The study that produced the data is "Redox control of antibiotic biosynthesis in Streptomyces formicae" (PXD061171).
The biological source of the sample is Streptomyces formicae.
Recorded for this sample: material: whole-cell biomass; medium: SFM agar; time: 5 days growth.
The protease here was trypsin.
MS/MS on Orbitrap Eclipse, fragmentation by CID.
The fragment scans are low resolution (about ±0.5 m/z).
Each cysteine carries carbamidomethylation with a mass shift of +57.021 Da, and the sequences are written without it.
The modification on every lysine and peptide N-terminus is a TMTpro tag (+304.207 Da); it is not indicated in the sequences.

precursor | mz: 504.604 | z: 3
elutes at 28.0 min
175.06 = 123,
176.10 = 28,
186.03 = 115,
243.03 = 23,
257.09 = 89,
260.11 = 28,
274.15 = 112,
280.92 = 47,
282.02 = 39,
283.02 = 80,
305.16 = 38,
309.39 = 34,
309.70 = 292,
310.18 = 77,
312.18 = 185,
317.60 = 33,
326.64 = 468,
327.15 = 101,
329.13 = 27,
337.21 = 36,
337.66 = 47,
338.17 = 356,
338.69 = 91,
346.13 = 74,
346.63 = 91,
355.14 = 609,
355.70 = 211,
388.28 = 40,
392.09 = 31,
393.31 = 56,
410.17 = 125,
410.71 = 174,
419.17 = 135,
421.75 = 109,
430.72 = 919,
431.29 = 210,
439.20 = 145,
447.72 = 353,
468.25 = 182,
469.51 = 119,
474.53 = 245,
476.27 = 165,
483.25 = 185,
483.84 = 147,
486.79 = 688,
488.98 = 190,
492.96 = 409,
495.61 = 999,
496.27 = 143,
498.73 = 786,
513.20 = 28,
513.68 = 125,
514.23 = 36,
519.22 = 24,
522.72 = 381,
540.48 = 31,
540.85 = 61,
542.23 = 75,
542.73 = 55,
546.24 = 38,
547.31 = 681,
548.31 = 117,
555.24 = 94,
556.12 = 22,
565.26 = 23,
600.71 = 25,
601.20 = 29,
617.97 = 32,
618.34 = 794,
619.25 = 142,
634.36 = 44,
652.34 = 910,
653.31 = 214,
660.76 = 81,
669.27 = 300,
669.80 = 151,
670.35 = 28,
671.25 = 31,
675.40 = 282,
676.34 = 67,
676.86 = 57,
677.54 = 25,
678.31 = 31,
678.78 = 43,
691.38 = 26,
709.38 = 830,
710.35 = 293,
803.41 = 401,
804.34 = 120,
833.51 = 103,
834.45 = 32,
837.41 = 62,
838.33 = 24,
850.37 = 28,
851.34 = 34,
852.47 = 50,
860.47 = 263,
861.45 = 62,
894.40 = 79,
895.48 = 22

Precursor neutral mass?
Neutral mass = 3 × (m/z − 1.00728) = 1510.790 Da.

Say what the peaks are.
175.06 [y1 +R] | 312.18 [y2 +H] | 468.25 [y4 +GV] | 555.24 [y5 +S] | 652.34 [y6 +P] | 326.64 [y6^2] | 709.38 [y7 +G] | 355.14 [y7^2] | 837.41 [y8 +Q] | 894.40 [y9 +G] | 447.72 [y9^2] | 483.25 [y10^2 +A] | 476.27 [b2 +NG] | 618.34 [b4 +AA] | 675.40 [b5 +G] | 803.41 [b6 +Q] | 860.47 [b7 +G] | 430.72 [b7^2] | 522.72 [b9^2 +PS] | 669.27 [b12^2 +GVH] | 421.75 [b7-H2O^2] | 419.17 [b1 or y8^2] | 547.31 [b3 or y12^2] | 498.73 [p-H2O^3] | 556.12 [y5 13C] | 619.25 [b4 13C] | 653.31 [y6 13C] | 676.34 [b5 13C] | 710.35 [y7 13C] | 804.34 [b6 13C] | 838.33 [y8 13C] | 861.45 [b7 13C] | 895.48 [y9 13C]

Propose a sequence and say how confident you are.
NGAAGQGPSGVHR
Estimated probability: 0.99

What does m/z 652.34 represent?
The peak at m/z 652.34 belongs to y6, i.e. the last 6 residues (PSGVHR), charge 1+.

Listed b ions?
b2, b4, b5, b6, b7, b9 and b12.

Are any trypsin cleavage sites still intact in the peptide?
Missed cleavages: none.